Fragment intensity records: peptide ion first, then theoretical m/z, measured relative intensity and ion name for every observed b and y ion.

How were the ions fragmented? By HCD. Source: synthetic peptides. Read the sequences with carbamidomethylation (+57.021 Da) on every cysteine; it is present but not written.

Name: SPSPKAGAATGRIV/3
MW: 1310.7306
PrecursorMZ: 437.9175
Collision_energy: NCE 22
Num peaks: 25
118.086 1 y1
185.092 45 b2
272.124 8 b3
273.174 22 y5²⁺
284.658 1 b6²⁺
308.692 11 y6²⁺
348.687 12 b8²⁺
384.206 22 b9²⁺
434.730 11 b10²⁺
444.293 39 y4
472.288 7 y10²⁺
497.272 2 b5
520.814 50 y11²⁺
541.291 2 b12²⁺
545.341 47 y5
564.330 100 y12²⁺
568.309 2 b6
597.833 2 b13²⁺
612.857 9 y13²⁺
616.378 12 y6
625.330 3 b7
696.367 13 b8
744.436 3 y8
767.405 9 b9
815.473 4 y9

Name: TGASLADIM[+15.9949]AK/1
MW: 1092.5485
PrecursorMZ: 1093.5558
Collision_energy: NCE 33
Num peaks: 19
147.113 7 y1
159.076 6 b2
218.150 11 y2
230.114 7 b3
317.146 20 b4
365.185 75 y3
430.230 26 b5
478.269 59 y4
501.267 19 b6
593.296 39 y5
616.294 100 b7
664.333 29 y6
729.378 34 b8
777.417 9 y7
864.450 10 y8
876.413 8 b9
935.487 5 y9
947.450 5 b10
992.508 3 y10

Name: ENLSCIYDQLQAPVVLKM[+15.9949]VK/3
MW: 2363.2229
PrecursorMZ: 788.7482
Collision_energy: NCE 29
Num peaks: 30
147.113 6 y1
244.093 92 b2
357.177 29 b3
367.236 3 y6²⁺
393.217 14 y3
444.209 10 b4
465.296 35 y8²⁺
500.815 18 y9²⁺
521.312 16 y4
564.844 5 y10²⁺
604.240 6 b5
621.386 10 y11²⁺
634.396 20 y5
685.415 16 y12²⁺
717.324 9 b6
742.929 30 y13²⁺
824.461 89 y14²⁺
832.532 4 y7
880.387 12 b7
881.003 44 y15²⁺
929.585 100 y8
961.018 47 y16²⁺
1000.622 50 y9
1004.534 68 y17²⁺
1061.076 14 y18²⁺
1118.097 3 y19²⁺
1128.681 31 y10
1241.765 17 y11
1369.824 5 y12
1484.850 8 y13

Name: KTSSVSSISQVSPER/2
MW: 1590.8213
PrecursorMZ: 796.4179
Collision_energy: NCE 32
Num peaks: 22
175.119 17 y1
230.150 12 b2
401.214 21 y3
488.246 29 y4
503.282 17 b5
587.315 12 y5
590.314 8 b6
677.346 4 b7
715.373 12 y6
790.430 12 b8
802.405 54 y7
877.463 4 b9
915.489 21 y8
1002.521 38 y9
1005.521 4 b10
1089.553 100 y10
1104.589 8 b11
1188.622 25 y11
1191.622 4 b12
1275.654 21 y12
1362.686 46 y13
1463.734 29 y14

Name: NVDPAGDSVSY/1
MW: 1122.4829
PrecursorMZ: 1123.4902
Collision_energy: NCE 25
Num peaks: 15
214.119 6 b2
269.113 2 y2
329.146 9 b3
426.198 5 b4
497.235 11 b5
554.257 10 b6
627.262 5 y6
669.284 19 b7
698.299 2 y7
756.316 30 b8
795.352 100 y8
855.384 53 b9
910.379 25 y9
942.416 20 b10
1009.447 2 y10

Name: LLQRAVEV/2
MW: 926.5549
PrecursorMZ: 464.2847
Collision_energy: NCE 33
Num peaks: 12
118.086 27 y1
227.175 12 b2
247.129 5 y2
256.171 2 b4²⁺
291.690 3 b5²⁺
511.335 14 b4
573.336 10 y5
582.372 29 b5
681.441 39 b6
701.394 100 y6
810.483 39 b7
814.478 40 y7

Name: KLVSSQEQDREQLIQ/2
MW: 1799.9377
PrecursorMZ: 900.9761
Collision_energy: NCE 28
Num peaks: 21
147.076 9 y1
242.186 3 b2
260.160 5 y2
341.255 5 b3
428.287 3 b4
643.377 1 b6
714.857 12 b12²⁺
771.400 34 b13²⁺
772.420 3 b7
786.447 4 y6
827.942 48 b14²⁺
901.474 100 y7
1015.505 3 b9
1029.532 3 y8
1158.575 3 y9
1286.634 4 y10
1300.649 2 b11
1373.666 2 y11
1460.698 5 y12
1541.792 1 b13
1559.766 2 y13

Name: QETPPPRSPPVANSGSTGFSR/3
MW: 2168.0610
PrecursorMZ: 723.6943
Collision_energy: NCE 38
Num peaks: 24
175.119 13 y1
258.108 22 b2
262.151 3 y2
359.156 13 b3
409.219 3 y3
466.241 13 y4
567.289 11 y5
638.818 7 y13²⁺
654.321 11 y6
711.342 28 y7
760.384 3 y15²⁺
798.374 28 y8
808.911 18 y16²⁺
857.437 44 y17²⁺
905.963 100 y18²⁺
912.417 25 y9
956.487 31 y19²⁺
983.454 26 y10
1021.008 4 y20²⁺
1082.522 4 y11
1179.575 6 y12
1186.621 1 b11
1276.628 12 y13
1363.660 8 y14

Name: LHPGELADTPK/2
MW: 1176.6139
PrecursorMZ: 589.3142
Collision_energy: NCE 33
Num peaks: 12
147.113 1 y1
244.166 7 y2
251.150 91 b2
345.213 6 y3
460.240 3 y4
464.243 8 y9²⁺
531.277 3 y5
532.772 5 y10²⁺
644.361 3 y6
773.404 1 y7
830.425 5 y8
927.478 100 y9

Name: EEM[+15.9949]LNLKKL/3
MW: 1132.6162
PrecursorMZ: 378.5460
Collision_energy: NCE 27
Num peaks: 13
132.102 17 y1
251.192 13 y4²⁺
260.197 25 y2
308.213 48 y5²⁺
364.755 100 y6²⁺
388.292 29 y3
406.128 2 b3
438.273 88 y7²⁺
501.376 24 y4
501.768 15 b8²⁺
502.794 12 y8²⁺
615.419 37 y5
728.503 8 y6

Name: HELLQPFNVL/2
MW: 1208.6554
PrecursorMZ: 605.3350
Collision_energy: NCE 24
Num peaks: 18
132.102 3 y1
231.170 13 y2
267.109 3 b2
311.171 2 b5²⁺
345.213 4 y3
359.698 8 b6²⁺
380.193 3 b3
433.232 11 b7²⁺
490.253 27 b8²⁺
493.277 10 b4
539.788 100 b9²⁺
589.334 32 y5
621.336 97 b5
717.393 2 y6
718.388 2 b6
865.457 16 b7
979.500 48 b8
1078.568 7 b9